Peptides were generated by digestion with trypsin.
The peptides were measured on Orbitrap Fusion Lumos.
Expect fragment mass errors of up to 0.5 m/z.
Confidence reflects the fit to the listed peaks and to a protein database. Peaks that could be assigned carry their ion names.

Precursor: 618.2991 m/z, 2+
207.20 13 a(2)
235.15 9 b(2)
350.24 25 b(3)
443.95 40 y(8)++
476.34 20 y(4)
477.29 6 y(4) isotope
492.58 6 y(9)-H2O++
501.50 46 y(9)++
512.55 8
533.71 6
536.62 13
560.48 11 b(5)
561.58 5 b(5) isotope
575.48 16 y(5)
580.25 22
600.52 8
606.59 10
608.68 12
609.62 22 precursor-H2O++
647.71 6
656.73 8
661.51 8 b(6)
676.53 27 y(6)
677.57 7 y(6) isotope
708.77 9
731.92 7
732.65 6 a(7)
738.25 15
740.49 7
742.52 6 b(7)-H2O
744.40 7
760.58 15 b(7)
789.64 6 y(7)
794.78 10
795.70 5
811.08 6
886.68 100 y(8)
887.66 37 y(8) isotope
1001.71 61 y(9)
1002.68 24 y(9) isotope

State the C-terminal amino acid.
Arginine (R)

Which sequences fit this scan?
SFDPITVDADR
Chance of being right: 99%
Other candidates: nothing close

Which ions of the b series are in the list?
b2, b3, b5, b6 and b7.